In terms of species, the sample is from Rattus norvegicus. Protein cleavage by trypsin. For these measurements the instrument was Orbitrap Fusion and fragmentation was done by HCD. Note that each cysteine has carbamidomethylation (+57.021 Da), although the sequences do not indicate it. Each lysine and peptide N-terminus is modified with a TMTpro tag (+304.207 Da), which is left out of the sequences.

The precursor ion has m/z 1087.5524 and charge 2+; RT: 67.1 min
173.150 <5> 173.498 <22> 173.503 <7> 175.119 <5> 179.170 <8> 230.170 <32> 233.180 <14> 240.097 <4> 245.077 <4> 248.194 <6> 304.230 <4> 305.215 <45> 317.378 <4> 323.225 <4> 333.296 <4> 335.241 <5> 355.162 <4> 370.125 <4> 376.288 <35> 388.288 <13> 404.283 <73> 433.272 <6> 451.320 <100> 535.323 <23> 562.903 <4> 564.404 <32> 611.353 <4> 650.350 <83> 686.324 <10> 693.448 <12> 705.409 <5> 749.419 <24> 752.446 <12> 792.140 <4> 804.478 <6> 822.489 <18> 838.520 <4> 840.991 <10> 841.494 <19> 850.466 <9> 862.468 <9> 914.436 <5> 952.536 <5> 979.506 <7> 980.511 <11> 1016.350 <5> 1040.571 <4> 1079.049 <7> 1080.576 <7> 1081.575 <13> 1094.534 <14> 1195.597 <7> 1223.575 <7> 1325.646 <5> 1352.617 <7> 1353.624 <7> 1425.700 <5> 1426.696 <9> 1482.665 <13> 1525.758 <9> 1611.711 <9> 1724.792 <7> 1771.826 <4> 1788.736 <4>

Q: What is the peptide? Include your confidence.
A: VMDVTEDEEEEIK
Estimated confidence: 0.99
Other contenders: none

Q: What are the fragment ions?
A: 451.320 = y1, 564.404 = y2, 693.448 = y3, 822.489 = y4, 1080.576 = y6, 1195.597 = y7, 1425.700 = y9, 404.283 = b1, 535.323 = b2, 650.350 = b3, 749.419 = b4, 850.466 = b5, 979.506 = b6, 1094.534 = b7, 1223.575 = b8, 1352.617 = b9, 804.478 = y4-H2O, 376.288 = a1, 1079.049 = parent-NH3^2, 245.077 = internal-ED, 305.215 = whole tag, 1353.624 = b9 M+1

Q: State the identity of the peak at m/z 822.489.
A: m/z 822.489 represents y4, namely the last 4 residues (EEIK), charge 1+.